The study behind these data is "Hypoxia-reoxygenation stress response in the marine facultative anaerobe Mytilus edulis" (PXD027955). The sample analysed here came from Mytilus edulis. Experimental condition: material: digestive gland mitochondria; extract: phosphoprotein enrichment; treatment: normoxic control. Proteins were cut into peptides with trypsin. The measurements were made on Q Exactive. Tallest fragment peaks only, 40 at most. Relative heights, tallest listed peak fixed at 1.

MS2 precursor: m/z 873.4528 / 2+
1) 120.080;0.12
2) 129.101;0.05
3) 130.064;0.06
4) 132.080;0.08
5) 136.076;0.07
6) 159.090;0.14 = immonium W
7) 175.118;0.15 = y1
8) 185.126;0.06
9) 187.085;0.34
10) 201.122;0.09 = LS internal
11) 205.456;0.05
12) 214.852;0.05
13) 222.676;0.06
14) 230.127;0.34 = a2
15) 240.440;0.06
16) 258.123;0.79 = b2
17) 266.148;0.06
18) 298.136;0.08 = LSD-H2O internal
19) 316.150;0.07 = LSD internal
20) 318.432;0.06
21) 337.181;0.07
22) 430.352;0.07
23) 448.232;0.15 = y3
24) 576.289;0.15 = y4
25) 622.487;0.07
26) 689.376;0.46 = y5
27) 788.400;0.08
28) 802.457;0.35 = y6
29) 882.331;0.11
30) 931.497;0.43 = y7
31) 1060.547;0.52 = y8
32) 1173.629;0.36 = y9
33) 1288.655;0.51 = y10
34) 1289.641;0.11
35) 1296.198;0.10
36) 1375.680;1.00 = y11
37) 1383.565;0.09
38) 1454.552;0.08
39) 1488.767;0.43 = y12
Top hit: AWLSDLEEIIQC[+57.0215]LR
Est. probability: 0.90
Could also be: none
Mods: carbamidomethylation on C12
Elemental formula: C77H124N20O24S
Precursor error: +5.3 ppm
Bonds covered: 11 of 13
Measured neutral mass: 1744.891 Da
Residues whose order the peaks leave open: A1-W2, C12-L13